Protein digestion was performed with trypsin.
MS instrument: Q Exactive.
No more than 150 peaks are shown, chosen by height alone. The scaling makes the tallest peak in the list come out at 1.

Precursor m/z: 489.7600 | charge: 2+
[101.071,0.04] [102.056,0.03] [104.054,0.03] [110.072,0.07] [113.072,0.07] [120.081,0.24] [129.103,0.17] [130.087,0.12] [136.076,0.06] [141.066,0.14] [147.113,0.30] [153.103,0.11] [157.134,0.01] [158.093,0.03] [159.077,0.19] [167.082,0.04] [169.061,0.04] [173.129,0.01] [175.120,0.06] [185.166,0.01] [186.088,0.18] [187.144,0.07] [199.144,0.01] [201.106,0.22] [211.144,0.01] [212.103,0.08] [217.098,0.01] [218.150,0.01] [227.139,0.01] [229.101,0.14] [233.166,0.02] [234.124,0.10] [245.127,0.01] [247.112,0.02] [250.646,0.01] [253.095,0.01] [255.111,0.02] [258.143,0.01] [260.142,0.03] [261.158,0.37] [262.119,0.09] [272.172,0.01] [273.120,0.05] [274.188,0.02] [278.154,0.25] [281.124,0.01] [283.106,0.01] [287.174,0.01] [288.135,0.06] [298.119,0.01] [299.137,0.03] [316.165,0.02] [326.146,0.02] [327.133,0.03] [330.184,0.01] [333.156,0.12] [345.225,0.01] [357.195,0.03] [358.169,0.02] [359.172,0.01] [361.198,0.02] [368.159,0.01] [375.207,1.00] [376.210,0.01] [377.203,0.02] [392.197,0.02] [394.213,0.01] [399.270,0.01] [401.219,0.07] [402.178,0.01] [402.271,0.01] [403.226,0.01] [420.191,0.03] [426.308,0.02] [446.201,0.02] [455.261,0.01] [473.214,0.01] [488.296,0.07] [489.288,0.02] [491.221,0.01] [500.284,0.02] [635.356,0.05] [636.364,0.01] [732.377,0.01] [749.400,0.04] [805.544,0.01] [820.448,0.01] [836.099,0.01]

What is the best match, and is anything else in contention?
ASANFIPMK 99%

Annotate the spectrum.
104.054: imm(M), 120.081: imm(F), 129.103: y1-H2O+, 130.087: y1-NH3+, 141.066: b2-H2O+, 147.113: y1+, 158.093: internal AN-CO, 159.077: b2+, 186.088: internal AN, 201.106: internal PM-CO, 211.144: internal IP, 212.103: b3-H2O+, 229.101: internal PM, 233.166: internal FI-CO, 234.124: internal NF-CO, 255.111: internal SAN-H2O, 260.142: y2-H2O+, 261.158: internal FI, 262.119: internal NF, 273.120: internal SAN, 278.154: y2+, 326.146: b4-H2O+, 327.133: b4-NH3+, 333.156: internal ANF, 357.195: y3-H2O+, 375.207: y3+, 376.210: y3+ isotope, 420.191: internal SANF, 473.214: b5-H2O+, 635.356: y5+, 636.364: y5+ isotope, 732.377: y6-NH3+, 749.400: y6+, 820.448: y7+